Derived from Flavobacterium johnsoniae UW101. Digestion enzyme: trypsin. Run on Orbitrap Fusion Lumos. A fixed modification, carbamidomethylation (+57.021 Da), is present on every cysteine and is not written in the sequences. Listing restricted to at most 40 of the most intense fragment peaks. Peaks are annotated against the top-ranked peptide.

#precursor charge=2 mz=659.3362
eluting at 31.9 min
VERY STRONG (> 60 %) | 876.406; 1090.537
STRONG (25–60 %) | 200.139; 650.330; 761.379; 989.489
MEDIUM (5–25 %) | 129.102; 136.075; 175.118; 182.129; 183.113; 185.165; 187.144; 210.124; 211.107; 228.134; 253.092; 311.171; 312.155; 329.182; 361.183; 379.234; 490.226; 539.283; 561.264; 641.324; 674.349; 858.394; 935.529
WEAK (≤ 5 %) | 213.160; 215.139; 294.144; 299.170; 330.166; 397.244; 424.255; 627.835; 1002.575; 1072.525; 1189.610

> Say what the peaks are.
175.12 (y1 +R) | 361.18 (y3 +AD) | 490.23 (y4 +E) | 561.26 (y5 +A) | 674.35 (y6 +L) | 761.38 (y7 +S) | 876.41 (y8 +D) | 989.49 (y9 +I) | 1090.54 (y10 +T) | 1189.61 (y11 +V) | 228.13 (b2 +QV) | 329.18 (b3 +T) | 858.39 (y8-H2O) | 1072.53 (y10-H2O) | 210.12 (b2-H2O) | 211.11 (b2-NH3) | 311.17 (b3-H2O) | 312.16 (b3-NH3) | 424.26 (b4-H2O) | 539.28 (b5-H2O) | 200.14 (a2) | 650.33 (p-H2O^2) | 187.14 (TI-CO internal) | 215.14 (TI internal) | 330.17 (TID internal)

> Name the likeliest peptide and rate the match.
QVTIDSLAEADR (prob. 0.99)

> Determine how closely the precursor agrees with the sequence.
From the calculated m/z, 659.3359, an error of +0.5 ppm follows.